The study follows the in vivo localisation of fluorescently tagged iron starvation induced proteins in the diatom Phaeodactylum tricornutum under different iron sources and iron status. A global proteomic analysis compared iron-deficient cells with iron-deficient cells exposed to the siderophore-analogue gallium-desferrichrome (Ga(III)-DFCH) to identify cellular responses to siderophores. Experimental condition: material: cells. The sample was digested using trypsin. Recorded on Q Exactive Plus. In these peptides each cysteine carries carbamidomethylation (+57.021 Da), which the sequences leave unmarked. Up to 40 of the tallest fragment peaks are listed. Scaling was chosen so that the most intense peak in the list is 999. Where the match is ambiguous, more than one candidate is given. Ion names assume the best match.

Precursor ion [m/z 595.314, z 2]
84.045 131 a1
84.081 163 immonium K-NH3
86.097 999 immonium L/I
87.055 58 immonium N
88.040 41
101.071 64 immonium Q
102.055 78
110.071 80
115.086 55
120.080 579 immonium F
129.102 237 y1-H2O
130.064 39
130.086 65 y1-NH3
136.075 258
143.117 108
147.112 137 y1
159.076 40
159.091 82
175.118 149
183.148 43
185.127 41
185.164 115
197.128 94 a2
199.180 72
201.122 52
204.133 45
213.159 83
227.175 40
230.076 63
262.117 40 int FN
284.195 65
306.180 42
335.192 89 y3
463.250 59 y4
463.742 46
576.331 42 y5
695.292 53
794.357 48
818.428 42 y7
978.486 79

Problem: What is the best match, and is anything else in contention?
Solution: (-17.03)-QIFNQIQSTK
Confidence in the match: 99%

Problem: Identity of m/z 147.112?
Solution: What appears at m/z 147.112 is y1, namely the last residue (K), charge 1+.